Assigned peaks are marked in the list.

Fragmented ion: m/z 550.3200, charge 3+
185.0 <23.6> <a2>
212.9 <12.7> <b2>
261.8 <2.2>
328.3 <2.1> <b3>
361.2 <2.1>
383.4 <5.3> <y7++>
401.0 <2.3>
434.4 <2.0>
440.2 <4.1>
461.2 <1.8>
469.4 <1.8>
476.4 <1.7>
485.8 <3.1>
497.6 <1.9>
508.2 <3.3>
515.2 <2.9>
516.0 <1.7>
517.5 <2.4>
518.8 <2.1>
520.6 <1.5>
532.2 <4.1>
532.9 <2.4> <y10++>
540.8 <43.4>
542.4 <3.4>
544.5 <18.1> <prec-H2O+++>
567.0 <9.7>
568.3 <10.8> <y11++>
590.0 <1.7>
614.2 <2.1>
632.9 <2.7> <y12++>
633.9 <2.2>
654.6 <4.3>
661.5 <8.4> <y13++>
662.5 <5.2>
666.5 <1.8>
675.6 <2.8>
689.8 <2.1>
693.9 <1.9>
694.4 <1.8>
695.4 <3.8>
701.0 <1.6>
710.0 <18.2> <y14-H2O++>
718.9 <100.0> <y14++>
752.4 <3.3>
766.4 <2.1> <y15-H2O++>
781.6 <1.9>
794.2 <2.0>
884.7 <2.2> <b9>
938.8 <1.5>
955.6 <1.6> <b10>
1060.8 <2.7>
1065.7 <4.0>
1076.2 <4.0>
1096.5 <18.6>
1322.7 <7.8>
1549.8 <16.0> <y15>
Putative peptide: VLDGEAIVSAPKPPKK [confident, 99%]
PTMs: none | Precursor mass error: -10.8 ppm | Share of listed intensity explained: 56% | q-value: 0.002 | Source protein: Dehydratase domain-containing protein, MaoC-like (dnm_047770, A0A975BNJ6) | Position in protein: 128-143 | Precursor neutral mass: 1647.938 Da

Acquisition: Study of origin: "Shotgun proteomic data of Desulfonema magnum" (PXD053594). The origin of the sample is Desulfonema magnum str. Montpellier. Cell pellets lysed in urea/thiourea buffer, reduced, alkylated, in-solution trypsin digest (1 µg); nanoLC trap-column with 25 cm C18 column, 240 min gradient; captive spray ESI, amaZon speed ETD ion trap, positive mode, top-20 MS/MS. Sample details: material: cells; medium: propionate; extract: whole-cell lysate, in-solution tryptic digest (shotgun). The digesting enzyme was trypsin. Analysis was carried out on Bruker Daltonics amaZon series. MS2 resolution: low (0.5 m/z tolerance).